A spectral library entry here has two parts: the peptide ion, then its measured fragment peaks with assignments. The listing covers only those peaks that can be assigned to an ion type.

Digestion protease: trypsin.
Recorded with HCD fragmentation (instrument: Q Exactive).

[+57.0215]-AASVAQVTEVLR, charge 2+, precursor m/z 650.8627
101.07	64	a1
102.06	14	imm. E
143.12	14	int(VA-28)
169.10	11	int(SV-18)
171.11	9	int(VA)
172.11	95	a2
175.12	38	y1
187.11	11	int(SV)
200.10	69	b2
201.12	14	int(VT)
228.13	10	int(QV)
269.12	50	b3-18
287.13	26	b3
288.20	9	y2
368.19	42	b4-18
386.20	12	b4
387.27	9	y3
457.24	11	b5
617.36	31	y5
716.43	28	y6
844.49	43	y7
898.49	9	y8-17
915.52	100	y8
1014.59	21	y9
1101.62	88	y10
1172.66	9	y11
Est. probability: 85%

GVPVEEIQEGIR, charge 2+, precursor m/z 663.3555
101.07	6	imm. Q
129.10	39	a2
143.12	10	int(GI-28)
157.10	4	b2
169.13	43	int(VP-28)
171.11	4	int(GI)
175.12	19	y1
197.13	31	int(VP)
201.12	9	int(VE-28)
229.12	4	int(VE)
242.15	4	int(IQ)
254.15	7	b3
326.17	12	int(PVE)
345.22	11	y3
455.21	11	int(PVEE)
474.27	6	y4
568.30	5	int(PVEEI)
576.31	5	y10-18^2+
585.31	100	y10^2+
602.32	15	y5
654.35	4	p-18^2+
654.84	5	p-17^2+
715.41	10	y6
844.45	18	y7
955.48	4	y8-18
973.49	54	y8
1072.56	13	y9
1169.61	11	y10
Est. probability: 99%

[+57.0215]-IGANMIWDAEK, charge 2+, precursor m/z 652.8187
102.06	5	imm. E
104.05	4	imm. M
129.10	11	y1-18
130.09	5	y1-17
143.12	100	a1
147.11	10	y1
159.08	4	int(DA-28)
159.09	3	imm. W
171.11	6	b1
187.07	4	int(DA)
200.14	8	a2
228.13	30	b2
258.14	4	y2-18
299.17	8	b3
347.19	8	y3
413.21	8	b4
462.22	8	y4
544.25	8	b5
648.30	19	y5
761.38	11	y6
892.41	9	y7
1006.46	11	y8
1077.50	12	y9
1134.52	31	y10
Est. probability: 85%

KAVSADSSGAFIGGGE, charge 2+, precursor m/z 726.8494
120.08	44	imm. F
130.05	7	y1-18
148.06	55	y1
171.11	9	int(AV)
172.07	12	int(GGG)
182.13	11	b2-18
183.11	18	b2-17
187.07	17	y2-18
200.14	55	b2
205.08	77	y2
228.13	49	int(IGG)
262.10	27	y3
285.15	44	int(IGGG)
299.21	11	b3
301.11	32	y4-18
319.12	74	y4
432.21	45	y5
437.72	10	b10^2+
457.28	7	b5
511.25	11	b11^2+
572.30	11	b6
579.27	15	y6
803.38	8	b9
874.42	60	b10
993.49	8	a11
1003.49	8	b11-18
1021.49	100	b11
1116.57	7	b12-18
1134.57	68	b12
1191.59	17	b13
1248.61	8	b14
Est. probability: 99%

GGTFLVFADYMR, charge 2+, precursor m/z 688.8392
120.08	32	imm. F
136.08	15	imm. Y
175.12	15	y1
198.09	9	b3-18
216.10	15	b3
221.13	5	int(TF-28)
233.16	9	int(FL-28)
249.12	5	int(TF)
261.16	12	int(FL)
335.17	7	a4
345.15	15	b4-18
360.23	3	int(FLV)
363.16	10	b4
448.25	15	a5
458.24	19	b5-18
469.22	21	y3
476.25	13	b5
547.32	4	a6
557.31	10	b6-18
575.32	4	b6
584.25	11	y4
655.28	30	y5
802.35	100	y6
901.42	92	y7
1014.50	38	y8
1161.56	7	y9
Est. probability: 99%